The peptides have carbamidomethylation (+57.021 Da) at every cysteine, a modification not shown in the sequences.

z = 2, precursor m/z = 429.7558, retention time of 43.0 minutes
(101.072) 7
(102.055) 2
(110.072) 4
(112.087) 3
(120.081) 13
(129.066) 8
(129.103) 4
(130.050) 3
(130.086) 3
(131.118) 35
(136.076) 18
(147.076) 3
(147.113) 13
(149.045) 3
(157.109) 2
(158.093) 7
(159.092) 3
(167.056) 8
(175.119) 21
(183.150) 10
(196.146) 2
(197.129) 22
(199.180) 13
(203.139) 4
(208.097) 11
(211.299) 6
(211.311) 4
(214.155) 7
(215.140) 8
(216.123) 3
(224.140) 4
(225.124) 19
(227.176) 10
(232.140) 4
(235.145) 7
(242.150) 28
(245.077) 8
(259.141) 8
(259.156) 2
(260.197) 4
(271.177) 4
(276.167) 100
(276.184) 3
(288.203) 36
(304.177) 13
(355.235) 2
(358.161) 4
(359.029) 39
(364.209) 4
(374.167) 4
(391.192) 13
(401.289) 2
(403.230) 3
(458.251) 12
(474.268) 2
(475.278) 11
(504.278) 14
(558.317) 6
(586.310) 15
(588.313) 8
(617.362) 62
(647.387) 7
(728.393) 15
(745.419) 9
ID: LQLLDTR
Estimated probability: 99%
Alternative assignments: nothing close
Modified residues: none
Molecular formula: C37H67N11O12
Explained intensity: 48%
Specificity: one end was not made by the enzyme
Residues the ladder does not order: none
Assigned peaks: [(175.12, "y1"), (276.17, "y2"), (391.19, "y3"), (504.28, "y4"), (617.36, "y5"), (745.42, "y6"), (242.15, "b2"), (355.24, "b3"), (157.11, "y1-H2O"), (158.09, "y1-NH3"), (259.14, "y2-NH3"), (374.17, "y3-NH3"), (728.39, "y6-NH3"), (364.21, "y6-H2O^2"), (224.14, "b2-H2O"), (225.12, "b2-NH3"), (214.16, "a2"), (199.18, "int. LL-CO"), (227.18, "int. LL"), (101.07, "imm Q"), (112.09, "imm R-NH3")]

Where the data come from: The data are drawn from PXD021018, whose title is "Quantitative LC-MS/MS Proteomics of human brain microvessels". Organism: Homo sapiens. The sample: material: brain microvessels; extract: tryptic peptides (FASP). The peptides result from digestion with trypsin. Setup: Q Exactive HF, HCD.